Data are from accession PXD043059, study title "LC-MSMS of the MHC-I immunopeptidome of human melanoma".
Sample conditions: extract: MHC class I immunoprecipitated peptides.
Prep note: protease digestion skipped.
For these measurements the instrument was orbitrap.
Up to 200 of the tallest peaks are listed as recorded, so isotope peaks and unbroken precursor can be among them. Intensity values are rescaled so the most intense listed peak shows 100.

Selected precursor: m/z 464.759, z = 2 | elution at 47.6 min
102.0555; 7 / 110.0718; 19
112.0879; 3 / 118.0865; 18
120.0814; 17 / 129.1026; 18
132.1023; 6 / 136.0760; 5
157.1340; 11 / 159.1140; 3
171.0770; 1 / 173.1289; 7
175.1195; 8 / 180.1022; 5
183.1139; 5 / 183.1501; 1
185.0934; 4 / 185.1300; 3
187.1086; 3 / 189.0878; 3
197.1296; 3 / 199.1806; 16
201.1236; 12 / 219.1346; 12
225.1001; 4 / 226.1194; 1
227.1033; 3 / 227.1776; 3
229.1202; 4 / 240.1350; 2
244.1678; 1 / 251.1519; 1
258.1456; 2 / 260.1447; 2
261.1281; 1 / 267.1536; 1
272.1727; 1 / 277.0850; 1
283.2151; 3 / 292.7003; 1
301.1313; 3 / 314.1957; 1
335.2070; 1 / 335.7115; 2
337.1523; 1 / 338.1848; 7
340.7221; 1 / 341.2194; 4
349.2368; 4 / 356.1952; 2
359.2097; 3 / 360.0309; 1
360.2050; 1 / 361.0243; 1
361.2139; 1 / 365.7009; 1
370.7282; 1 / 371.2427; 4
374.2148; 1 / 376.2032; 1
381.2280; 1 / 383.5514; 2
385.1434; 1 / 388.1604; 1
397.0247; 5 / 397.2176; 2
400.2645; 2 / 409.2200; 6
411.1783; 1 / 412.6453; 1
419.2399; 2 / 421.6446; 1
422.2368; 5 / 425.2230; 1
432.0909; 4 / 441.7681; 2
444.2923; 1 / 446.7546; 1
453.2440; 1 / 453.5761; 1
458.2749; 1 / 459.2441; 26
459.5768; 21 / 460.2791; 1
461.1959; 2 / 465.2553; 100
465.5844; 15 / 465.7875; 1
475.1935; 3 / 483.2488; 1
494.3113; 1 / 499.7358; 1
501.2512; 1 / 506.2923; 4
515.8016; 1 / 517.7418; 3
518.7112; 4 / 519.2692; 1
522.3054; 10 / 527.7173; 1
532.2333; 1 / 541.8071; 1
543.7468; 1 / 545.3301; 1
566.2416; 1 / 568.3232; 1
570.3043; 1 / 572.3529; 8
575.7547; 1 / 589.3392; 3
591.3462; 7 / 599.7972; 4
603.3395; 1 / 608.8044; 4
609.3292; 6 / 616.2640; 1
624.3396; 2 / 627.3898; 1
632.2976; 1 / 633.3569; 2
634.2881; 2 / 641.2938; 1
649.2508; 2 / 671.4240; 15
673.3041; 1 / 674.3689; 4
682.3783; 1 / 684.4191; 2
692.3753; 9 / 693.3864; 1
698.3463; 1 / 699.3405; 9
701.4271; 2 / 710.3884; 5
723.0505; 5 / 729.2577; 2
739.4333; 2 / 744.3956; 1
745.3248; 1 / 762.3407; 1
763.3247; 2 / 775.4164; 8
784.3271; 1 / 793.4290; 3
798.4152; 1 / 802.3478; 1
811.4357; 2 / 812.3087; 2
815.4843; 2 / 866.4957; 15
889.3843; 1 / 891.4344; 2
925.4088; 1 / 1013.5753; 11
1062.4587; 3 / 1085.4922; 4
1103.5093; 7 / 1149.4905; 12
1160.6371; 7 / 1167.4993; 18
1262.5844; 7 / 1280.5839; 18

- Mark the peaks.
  {"110.07": "immonium H", "118.09": "y1", "157.13": "a2", "185.13": "b2", "201.12": "y2-H2O", "219.13": "y2", "244.17": "a3", "338.18": "internal-LSH", "381.23": "a4", "397.22": "b8-H2O²⁺", "409.22": "b4", "494.31": "a5", "522.31": "b5", "609.33": "b6", "692.38": "b7-H2O", "710.39": "b7", "744.40": "y7", "793.43": "b8-H2O", "811.44": "b8"}

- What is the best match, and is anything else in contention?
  {"ALSHLSTTV": "very high, 98%"}
Apparently also in the isolation window: LLM(+15.99)EKEDYHSL (3+, m/z 465.23): y1 132.10, b2 227.18, y3 356.20, b3 374.21, y5 634.29, y6 763.32, y9 1167.50, b10 1262.58, y10 1280.58